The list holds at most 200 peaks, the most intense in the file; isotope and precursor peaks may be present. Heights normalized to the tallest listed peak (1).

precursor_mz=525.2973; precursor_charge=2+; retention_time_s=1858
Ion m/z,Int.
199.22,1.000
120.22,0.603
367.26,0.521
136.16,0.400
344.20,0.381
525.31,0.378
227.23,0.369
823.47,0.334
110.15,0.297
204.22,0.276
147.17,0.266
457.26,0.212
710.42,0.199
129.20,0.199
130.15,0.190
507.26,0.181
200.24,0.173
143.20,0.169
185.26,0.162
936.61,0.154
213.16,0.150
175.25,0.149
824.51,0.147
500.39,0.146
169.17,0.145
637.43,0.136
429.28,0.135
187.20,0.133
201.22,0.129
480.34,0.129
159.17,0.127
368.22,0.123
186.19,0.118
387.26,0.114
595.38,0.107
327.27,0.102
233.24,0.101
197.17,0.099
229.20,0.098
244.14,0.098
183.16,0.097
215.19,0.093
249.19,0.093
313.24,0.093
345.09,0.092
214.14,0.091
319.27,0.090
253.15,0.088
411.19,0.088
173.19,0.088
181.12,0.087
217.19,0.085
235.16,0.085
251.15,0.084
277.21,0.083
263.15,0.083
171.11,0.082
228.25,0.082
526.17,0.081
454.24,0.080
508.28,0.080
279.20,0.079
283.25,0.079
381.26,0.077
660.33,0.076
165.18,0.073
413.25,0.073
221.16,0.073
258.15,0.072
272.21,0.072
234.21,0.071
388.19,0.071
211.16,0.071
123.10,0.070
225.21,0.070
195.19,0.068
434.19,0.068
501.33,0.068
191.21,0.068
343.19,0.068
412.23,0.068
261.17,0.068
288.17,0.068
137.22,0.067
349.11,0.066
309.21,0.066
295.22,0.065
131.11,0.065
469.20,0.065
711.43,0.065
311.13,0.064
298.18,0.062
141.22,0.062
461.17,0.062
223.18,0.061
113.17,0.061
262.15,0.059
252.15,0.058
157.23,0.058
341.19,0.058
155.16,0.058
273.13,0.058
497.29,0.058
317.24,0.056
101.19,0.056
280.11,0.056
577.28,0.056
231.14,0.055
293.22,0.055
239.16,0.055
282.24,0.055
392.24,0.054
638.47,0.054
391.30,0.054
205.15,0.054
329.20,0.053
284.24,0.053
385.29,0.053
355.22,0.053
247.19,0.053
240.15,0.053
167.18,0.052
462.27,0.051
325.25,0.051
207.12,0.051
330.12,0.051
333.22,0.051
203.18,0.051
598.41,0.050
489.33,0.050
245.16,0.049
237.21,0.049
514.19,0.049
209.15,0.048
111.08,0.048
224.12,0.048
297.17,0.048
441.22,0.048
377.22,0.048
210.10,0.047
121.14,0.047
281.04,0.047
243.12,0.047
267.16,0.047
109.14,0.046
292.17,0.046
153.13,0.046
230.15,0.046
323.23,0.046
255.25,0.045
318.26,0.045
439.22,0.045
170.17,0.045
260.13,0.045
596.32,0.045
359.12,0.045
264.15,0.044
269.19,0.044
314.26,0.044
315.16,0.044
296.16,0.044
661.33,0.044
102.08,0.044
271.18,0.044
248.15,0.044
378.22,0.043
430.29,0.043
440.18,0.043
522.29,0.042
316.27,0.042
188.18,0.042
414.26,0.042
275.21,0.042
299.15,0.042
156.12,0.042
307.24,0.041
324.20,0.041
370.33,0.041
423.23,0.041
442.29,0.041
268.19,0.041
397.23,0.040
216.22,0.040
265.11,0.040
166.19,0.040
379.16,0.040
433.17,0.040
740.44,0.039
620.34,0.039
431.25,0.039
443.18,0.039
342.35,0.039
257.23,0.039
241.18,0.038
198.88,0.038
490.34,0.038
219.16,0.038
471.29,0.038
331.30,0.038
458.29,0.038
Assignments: y_1 147.17, y_2 204.22, y_3 367.26, y_4 480.34, y_5 595.38, y_6 710.42, y_7 823.47, y_8 936.61, b_2 227.23, y_1-H2O 129.20, y_2-NH3 187.20, a_2 199.22, imm Y 136.16, y_3 isotope 368.22, y_5 isotope 596.32, y_6 isotope 711.43, y_7 isotope 824.51
Peptide matches:
#1 ILIDDIYGK, probability 99%
PTMs: none
Formula: C49H80N10O15
Precursor error: -0.4 ppm
Explained intensity: 25%
Cleavages seen: 8 of 8
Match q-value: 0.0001
Protein: Cytosolic non-specific dipeptidase (412393, A0A7M7R5Q5)
Residues: 262-270
Measured neutral mass: 1048.580 Da
Order not fixed by the main ion series: none

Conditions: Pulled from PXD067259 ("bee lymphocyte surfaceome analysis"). Sample species: Apis mellifera. Sample conditions: material: hemocytes; extract: cell-surface tryptic shaving peptides. Proteins were cut into peptides with trypsin. How were the spectra acquired? On Orbitrap Exploris 240, using HCD. Fragment masses are of low resolution, good to about 0.5 m/z.